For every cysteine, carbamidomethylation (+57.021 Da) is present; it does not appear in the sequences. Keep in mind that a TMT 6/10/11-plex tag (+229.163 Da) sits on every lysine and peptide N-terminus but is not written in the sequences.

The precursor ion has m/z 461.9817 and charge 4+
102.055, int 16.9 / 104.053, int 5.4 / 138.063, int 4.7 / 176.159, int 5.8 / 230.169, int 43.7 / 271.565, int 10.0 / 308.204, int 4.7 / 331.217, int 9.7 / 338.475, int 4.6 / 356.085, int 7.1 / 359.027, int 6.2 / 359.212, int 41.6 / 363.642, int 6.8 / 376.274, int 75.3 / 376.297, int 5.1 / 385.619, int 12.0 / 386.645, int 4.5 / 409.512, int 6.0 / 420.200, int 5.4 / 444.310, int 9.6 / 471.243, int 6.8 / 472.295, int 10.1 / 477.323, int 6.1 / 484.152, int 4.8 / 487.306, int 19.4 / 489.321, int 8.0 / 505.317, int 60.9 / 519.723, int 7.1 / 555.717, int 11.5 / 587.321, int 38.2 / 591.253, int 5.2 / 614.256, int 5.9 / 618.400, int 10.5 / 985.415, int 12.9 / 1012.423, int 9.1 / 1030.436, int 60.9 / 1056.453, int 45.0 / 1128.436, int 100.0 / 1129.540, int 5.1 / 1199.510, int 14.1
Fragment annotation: 376.274 = y1 +K | 505.317 = y2 +E | 618.400 = y3 +L | 471.243 = y6++ +AD[Cation:Ca]V | 1129.540 = y8 +GM | 359.212 = b1 +E | 472.295 = b2 +I | 587.321 = b3 +D | 1128.436 = b8 | 487.306 = y2-H2O | 331.217 = a1 | 102.055 = immonium E | 104.053 = immonium M | 230.169 = intact tag
Assignment: EIDEGMADVLEK plus a calcium ion in place of two protons (+37.947 Da), site not determined [90%]
Protein match: Myosin VIIa (NEMVEDRAFT_v1g162932, A7RUQ0); Position in protein: 1015-1026; Organism: Nematostella vectensis; Precursor neutral mass: 1843.898 Da

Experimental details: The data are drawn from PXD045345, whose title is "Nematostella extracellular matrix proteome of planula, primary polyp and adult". Source organism: Nematostella vectensis. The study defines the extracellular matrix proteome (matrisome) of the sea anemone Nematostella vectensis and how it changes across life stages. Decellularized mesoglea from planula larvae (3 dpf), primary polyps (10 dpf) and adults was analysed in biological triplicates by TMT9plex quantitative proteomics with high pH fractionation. Sample conditions: material: decellularized mesoglea (extracellular matrix). Digestion protease: trypsin. These spectra were measured on Q Exactive.